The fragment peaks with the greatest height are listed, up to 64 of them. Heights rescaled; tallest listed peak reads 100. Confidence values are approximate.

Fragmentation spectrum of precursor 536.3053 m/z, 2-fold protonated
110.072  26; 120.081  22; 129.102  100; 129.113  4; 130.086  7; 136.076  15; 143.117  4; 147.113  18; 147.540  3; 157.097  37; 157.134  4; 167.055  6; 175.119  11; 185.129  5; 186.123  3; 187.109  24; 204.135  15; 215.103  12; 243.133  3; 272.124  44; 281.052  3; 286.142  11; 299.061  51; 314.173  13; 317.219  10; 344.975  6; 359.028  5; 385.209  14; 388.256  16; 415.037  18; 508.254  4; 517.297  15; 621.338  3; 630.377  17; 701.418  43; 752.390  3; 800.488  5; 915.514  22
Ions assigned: y1 +K (147.113); y2 +G (204.135); y3 +L (317.219); y4 +A (388.256); y6 +VE[+14.0157] (630.377); y7 +A (701.418); y8 +V (800.488); y9 +D (915.514); b2 +GV (157.097); b3 +D (272.124); y1-NH3 (130.086); y2-H2O (186.123); y2-NH3 (187.109); a2 (129.102); int. AL-CO (157.134); int. AL (185.129); int. VD (215.103); int. VE[+14.0157] (243.133); int. DVA (286.142); int. VDV (314.173); int. VDVA (385.209)
Putative peptide: GVDVAVE[+14.0157]ALGK [0.35]
Observed mass: 1070.596 Da

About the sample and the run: Protein cleavage by trypsin. The mass spectrometer used for acquisition was Q Exactive.